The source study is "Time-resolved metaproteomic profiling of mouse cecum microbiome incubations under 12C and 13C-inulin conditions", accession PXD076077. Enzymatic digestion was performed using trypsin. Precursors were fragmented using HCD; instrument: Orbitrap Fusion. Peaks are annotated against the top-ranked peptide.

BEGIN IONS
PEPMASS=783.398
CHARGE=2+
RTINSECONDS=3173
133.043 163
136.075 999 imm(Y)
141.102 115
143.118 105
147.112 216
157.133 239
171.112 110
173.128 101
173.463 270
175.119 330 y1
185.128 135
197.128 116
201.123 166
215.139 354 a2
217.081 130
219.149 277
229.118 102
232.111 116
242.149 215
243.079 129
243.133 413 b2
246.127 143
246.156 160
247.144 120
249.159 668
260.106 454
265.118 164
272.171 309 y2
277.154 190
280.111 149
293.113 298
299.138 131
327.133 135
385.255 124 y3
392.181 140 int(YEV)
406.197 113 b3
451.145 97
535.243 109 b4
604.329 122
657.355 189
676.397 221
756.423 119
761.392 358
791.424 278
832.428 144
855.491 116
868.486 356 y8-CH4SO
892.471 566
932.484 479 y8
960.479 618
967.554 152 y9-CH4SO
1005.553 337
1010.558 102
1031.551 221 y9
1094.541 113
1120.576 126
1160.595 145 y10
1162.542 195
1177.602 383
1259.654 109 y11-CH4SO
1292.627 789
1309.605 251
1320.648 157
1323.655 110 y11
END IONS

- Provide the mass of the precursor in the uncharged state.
  Multiplying (m/z − 1.00728) by 2 gives a neutral mass of 1564.781 Da.

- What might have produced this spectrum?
  1. LEYEVGTM[Oxidation]IEIPR: 0.99